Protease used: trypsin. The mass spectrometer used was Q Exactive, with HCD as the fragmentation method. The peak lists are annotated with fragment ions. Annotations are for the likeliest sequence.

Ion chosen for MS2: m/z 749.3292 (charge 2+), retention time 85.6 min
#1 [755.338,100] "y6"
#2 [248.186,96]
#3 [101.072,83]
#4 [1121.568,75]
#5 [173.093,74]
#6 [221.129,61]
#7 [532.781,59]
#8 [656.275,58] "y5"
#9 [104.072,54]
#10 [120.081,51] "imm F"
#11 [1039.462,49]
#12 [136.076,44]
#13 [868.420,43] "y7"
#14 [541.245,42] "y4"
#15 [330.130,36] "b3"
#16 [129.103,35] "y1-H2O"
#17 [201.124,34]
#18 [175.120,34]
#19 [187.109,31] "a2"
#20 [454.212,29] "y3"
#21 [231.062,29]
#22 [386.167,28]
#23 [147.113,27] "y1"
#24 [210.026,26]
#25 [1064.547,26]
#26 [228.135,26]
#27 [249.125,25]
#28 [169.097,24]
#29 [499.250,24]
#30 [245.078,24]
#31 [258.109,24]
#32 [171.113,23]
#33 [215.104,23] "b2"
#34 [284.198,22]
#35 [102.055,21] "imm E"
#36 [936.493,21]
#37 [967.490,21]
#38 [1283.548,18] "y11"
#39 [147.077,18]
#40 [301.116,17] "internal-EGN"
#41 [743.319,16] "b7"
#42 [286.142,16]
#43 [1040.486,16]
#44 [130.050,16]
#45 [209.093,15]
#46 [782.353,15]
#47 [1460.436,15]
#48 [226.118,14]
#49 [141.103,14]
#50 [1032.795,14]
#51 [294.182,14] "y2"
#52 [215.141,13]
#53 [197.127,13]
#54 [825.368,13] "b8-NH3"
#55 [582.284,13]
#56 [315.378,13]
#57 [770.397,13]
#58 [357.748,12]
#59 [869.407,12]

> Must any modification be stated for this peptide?
Yes, the peptide has carbamidomethylation on C11.

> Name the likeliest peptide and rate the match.
VDDEGNIVDSC(+57.02)FK
Match probability: 99%

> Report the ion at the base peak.
The ion y6 accounts for m/z 755.338: the last 6 residues (VDSCFK), charge 1+.

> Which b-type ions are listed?
b2, b3 and b7.

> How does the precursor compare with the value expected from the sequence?
Error -1.0 ppm vs. calculated m/z 749.3299.

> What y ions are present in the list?
y1, y2, y3, y4, y5, y6, y7 and y11.